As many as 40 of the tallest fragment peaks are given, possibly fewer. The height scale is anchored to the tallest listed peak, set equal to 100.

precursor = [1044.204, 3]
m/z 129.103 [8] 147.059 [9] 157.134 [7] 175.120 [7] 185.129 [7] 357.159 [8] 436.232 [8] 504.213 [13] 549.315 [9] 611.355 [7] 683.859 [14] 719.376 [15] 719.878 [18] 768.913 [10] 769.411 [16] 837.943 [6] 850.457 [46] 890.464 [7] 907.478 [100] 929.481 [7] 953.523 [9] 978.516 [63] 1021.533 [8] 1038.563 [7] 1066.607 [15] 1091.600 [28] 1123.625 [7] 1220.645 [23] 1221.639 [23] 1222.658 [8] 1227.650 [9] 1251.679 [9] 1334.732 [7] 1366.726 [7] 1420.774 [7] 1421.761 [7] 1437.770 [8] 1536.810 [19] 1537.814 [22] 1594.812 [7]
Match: ALAQQVADRIGQDAVC[Propionamide]SLEIAGPGFINFR 0.90
PTMs: propionamide on C16
Formula: C137H220N40O42S
Theoretical neutral mass: 3129.6030 Da
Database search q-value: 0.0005
Protein match: Arginine--tRNA ligase (argS, B2UPU8)
Position in protein: 60-88
Protein's organism: Akkermansia muciniphila
Fragment assignments:
m/z 129.103 [8](?) 147.059 [9](?) 157.134 [7](a2) 175.120 [7](y1) 185.129 [7](b2) 357.159 [8](?) 436.232 [8](y3) 504.213 [13](internal C[Propionamide]SLE) 549.315 [9](y4) 611.355 [7](b6) 683.859 [14](b13++) 719.376 [15](b14++) 719.878 [18](b14++ 13C) 768.913 [10](b15++) 769.411 [16](b15++ 13C) 837.943 [6](?) 850.457 [46](y7) 890.464 [7](y8-NH3) 907.478 [100](y8) 929.481 [7](?) 953.523 [9](b9) 978.516 [63](y9) 1021.533 [8](?) 1038.563 [7](?) 1066.607 [15](b10) 1091.600 [28](y10) 1123.625 [7](b11) 1220.645 [23](y11) 1221.639 [23](y11 13C) 1222.658 [8](?) 1227.650 [9](?) 1251.679 [9](b12) 1334.732 [7](?) 1366.726 [7](b13) 1420.774 [7](y13) 1421.761 [7](?) 1437.770 [8](b14) 1536.810 [19](b15) 1537.814 [22](b15 13C) 1594.812 [7](y14)

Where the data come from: Biological source: Akkermansia muciniphila ATCC BAA-835. The sample: strain: MucT (ATCC BAA-835); material: cells; medium: basal medium; treatment: vehicle control; time: 12 h. The proteins had been digested by trypsin. Fragmentation by HCD; spectra measured on Orbitrap Exploris 480.